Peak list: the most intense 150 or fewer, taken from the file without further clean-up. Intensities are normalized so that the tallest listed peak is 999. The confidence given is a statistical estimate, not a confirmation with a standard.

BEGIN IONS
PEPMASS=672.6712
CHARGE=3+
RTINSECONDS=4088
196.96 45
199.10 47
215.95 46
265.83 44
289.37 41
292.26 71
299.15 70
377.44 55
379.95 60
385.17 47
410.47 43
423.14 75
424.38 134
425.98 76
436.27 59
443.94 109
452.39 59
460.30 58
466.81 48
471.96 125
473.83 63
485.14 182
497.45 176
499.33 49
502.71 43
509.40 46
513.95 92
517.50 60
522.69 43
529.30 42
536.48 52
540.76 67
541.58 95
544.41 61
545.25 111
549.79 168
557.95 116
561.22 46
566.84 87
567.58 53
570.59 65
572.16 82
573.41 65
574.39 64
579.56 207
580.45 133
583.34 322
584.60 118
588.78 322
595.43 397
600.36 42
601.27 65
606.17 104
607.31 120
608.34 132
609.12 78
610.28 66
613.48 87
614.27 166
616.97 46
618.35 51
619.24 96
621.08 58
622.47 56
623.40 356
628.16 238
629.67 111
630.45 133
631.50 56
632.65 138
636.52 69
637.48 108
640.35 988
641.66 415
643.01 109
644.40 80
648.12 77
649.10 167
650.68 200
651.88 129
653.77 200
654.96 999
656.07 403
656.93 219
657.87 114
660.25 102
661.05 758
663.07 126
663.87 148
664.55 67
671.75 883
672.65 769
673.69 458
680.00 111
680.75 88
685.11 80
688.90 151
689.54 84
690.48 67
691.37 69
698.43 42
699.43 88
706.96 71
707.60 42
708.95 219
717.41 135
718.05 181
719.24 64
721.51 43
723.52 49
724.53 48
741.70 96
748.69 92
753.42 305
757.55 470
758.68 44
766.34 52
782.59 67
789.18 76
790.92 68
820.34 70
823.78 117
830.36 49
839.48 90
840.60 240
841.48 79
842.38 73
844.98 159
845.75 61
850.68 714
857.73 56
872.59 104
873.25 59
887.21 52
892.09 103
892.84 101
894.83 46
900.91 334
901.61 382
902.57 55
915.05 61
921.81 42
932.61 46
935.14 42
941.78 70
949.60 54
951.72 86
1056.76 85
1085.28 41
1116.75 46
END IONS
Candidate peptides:
#1 NTTWTISRDTSLGFNFR (prob. 99%)
Modified residues: none
Molecular formula: C89H134N26O28
Precursor mass error: +2.8 ppm
Explained intensity: 24%
Cleavages seen: 10 of 16
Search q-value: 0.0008
Measured neutral mass: 2014.992 Da
What each peak is: y3 +NFR = 436.27, y4 +F = 583.34, y5 +G = 640.35, y6 +L = 753.42, y7 +S = 840.60, y11^2 = 650.68, y13^2 +TI = 757.55, y14^2 +W = 850.68, y15^2 +T = 900.91, y16^2 +T = 951.72, b10^2 = 588.78, b11^2 +S = 632.65, b12^2 +L = 688.90, b6-H2O = 699.43, b12-H2O^2 = 680.00, b11-H2O^2 or y5-NH3 = 623.40, b6 or b13^2 = 717.41, y7 13C = 841.48

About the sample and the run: Digestion: trypsin. Acquisition was done on LTQ Orbitrap Elite. Fragment m/z values are accurate only to about 0.5.